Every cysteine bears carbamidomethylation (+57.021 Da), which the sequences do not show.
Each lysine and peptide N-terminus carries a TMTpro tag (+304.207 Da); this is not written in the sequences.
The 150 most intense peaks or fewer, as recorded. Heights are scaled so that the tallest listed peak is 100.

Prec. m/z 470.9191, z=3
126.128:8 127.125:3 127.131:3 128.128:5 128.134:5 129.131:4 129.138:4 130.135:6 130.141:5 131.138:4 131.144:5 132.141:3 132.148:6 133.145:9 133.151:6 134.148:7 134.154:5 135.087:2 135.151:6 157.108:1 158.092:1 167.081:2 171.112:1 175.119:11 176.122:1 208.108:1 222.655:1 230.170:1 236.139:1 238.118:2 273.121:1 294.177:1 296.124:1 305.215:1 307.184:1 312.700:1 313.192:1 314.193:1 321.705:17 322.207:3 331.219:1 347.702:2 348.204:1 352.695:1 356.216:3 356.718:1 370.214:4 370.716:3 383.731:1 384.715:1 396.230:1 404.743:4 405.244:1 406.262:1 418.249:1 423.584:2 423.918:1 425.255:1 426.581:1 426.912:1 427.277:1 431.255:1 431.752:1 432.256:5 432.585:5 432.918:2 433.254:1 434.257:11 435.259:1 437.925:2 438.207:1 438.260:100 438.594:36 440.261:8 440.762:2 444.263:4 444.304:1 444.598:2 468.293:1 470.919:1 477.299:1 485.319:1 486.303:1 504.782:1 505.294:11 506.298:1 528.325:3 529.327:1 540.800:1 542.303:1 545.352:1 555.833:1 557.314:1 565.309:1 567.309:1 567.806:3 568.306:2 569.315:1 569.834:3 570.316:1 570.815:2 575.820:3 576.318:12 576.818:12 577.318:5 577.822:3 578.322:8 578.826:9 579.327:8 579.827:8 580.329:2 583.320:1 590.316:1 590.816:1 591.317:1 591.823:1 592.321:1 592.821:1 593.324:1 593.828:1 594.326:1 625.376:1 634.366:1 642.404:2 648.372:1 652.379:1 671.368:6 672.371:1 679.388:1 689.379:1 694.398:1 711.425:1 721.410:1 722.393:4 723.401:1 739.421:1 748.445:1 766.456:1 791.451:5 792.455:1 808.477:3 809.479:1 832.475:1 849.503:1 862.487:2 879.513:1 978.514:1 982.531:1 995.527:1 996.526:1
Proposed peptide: EAPS(ph)PTLRR (0.99)
Mods: phosphorylation on S4 | Share of listed intensity explained: 67% | Bonds covered: 7 of 8 | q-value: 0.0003 | Protein match: Adenomatous polyposis coli protein (APC, P25054) | Protein positions: 2446-2454 | Species: Homo sapiens
Annotation: reporter 126.128, reporter 127.125, reporter 127.131, reporter 128.128, reporter 128.134, reporter 129.131, reporter 129.138, reporter 130.135, reporter 130.141, reporter 131.138, reporter 131.144, reporter 132.141, reporter 132.148, reporter 133.145, reporter 133.151, reporter 134.148, reporter 134.154, reporter 135.151, y1-H2O 157.108, y1-NH3 158.092, y1 175.119, y1 iso1 176.122, y3^2 222.655, intact tag 305.215, y5-H2O^2 312.700, y5-NH3^2 313.192, y5^2 321.705, y5^2 iso1 322.207, y2 331.219, y6-H3PO4^2 356.216, y6-H3PO4^2 iso1 356.718, y7-H3PO4^2 404.743, y7-H3PO4^2 iso1 405.244, a1 406.262, y3-NH3 427.277, b1 434.257, b1 iso1 435.259, precursor-H3PO4^3 438.260, precursor-H3PO4^3 iso1 438.594, y8-H3PO4^2 440.261, y8-H3PO4^2 iso1 440.762, y3 444.304, int PTLR 468.293, precursor^3 470.919, a2 477.299, b2 505.294, b2 iso1 506.298, y4-NH3 528.325, y4-NH3 iso1 529.327, y4 545.352, b8-H3PO4^2 569.834, y5-NH3 625.376, y5 642.404, b4-H3PO4 671.368, b4-H3PO4 iso1 672.371, y6-H3PO4 711.425, y7-H3PO4 808.477, y7-H3PO4 iso1 809.479, y8-H3PO4 879.513

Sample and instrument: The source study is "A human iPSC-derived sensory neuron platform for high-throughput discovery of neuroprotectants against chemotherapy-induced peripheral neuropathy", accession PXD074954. The sample was taken from Homo sapiens. Recorded for this sample: run type: fraction series; extract: Fe-NTA phosphopeptide enrichment; fraction: 9. The proteins had been digested by trypsin. For these measurements the instrument was Orbitrap Ascend and fragmentation was done by HCD.